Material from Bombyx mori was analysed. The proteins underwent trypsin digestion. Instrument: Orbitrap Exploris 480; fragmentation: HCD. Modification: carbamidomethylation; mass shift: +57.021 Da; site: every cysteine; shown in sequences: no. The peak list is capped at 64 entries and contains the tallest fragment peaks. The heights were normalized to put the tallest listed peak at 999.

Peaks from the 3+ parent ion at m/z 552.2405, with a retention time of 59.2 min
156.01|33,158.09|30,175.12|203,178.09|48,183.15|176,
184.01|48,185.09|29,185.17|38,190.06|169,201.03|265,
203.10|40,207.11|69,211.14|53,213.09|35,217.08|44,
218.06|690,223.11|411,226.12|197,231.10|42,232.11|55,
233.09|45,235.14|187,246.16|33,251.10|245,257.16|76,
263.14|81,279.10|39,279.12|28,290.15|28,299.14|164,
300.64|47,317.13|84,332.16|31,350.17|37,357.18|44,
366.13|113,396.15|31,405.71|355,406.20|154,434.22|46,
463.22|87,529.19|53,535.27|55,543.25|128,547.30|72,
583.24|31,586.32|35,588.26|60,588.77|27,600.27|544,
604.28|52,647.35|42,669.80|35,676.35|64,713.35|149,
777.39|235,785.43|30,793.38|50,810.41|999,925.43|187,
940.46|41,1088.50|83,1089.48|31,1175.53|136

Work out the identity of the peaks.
{"175.12": "y1 +R", "246.16": "y2 +A", "543.25": "y4 +HC", "600.27": "y5 +G", "300.64": "y5^2", "713.35": "y6 +I", "357.18": "y6^2", "810.41": "y7 +P", "405.71": "y7^2", "925.43": "y8 +D", "463.22": "y8^2", "1088.50": "y9 +Y", "1175.53": "y10 +S", "588.26": "y10^2", "669.80": "y11^2 +Y", "218.06": "b2 +GC", "317.13": "b3 +V", "158.09": "y1-NH3", "583.24": "y5-NH3", "793.38": "y7-NH3", "190.06": "a2", "183.15": "PI-CO internal", "185.09": "DP-CO internal", "211.14": "PI internal", "213.09": "DP internal", "223.11": "YS-CO internal", "233.09": "YS-H2O internal", "235.14": "VY-CO internal", "251.10": "YS internal", "263.14": "VY internal", "332.16": "VYS-H2O internal", "350.17": "VYS internal", "366.13": "SYD internal", "529.19": "YSYD internal"}

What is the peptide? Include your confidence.
GCVYSYDPIGHCAR 99%
Probable second peptide in the scan: YYTELVCR (2+, m/z 552.26): y3 434.22, y4 547.30, y5 676.35, y6 777.39, y7 940.46